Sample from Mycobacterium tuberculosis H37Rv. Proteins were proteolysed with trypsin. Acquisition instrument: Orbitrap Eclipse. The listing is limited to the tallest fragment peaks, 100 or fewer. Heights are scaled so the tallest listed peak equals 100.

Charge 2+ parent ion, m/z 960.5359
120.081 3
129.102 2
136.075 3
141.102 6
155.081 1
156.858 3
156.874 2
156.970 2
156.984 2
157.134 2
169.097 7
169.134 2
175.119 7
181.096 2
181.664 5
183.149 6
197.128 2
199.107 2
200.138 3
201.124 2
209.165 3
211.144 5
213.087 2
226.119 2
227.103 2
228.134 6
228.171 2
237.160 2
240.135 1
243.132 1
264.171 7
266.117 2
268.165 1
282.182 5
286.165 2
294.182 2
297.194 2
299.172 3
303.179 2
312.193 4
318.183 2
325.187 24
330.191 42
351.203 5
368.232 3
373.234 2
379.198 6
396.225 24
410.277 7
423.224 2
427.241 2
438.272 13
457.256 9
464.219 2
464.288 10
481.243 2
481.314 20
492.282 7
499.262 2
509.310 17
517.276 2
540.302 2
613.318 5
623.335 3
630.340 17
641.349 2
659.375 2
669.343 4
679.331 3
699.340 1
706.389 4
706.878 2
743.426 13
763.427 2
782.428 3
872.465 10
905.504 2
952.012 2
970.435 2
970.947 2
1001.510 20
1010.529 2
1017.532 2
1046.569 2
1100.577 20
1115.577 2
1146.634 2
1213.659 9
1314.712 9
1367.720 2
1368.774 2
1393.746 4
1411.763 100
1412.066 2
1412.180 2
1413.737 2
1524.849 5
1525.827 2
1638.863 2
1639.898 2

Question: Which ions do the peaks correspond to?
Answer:
  141.102 a2
  169.097 b2
  175.119 y1
  181.096 internal PT-H2O
  183.149 internal PL-CO
  199.107 internal PT
  200.138 internal LN-CO
  211.144 internal PL
  228.134 internal LN
  243.132 internal EL
  264.171 b3-H2O
  282.182 b3
  294.182 internal LPT-H2O
  303.179 y2
  312.193 internal LPT
  325.187 internal PLN
  368.232 a4
  379.198 b4-NH3
  396.225 b4
  438.272 internal PLNL
  481.314 a5
  492.282 b5-NH3
  509.310 b5
  540.302 internal PTLVE
  613.318 y5-NH3
  630.340 y5
  669.343 internal PTLVEE
  706.389 y12²⁺
  743.426 y6
  872.465 y7
  1001.510 y8
  1100.577 y9
  1213.659 y10
  1314.712 y11
  1393.746 y12-H2O
  1411.763 y12
  1524.849 y13

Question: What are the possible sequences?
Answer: APLNLPTLVEELPMVQR (almost certain)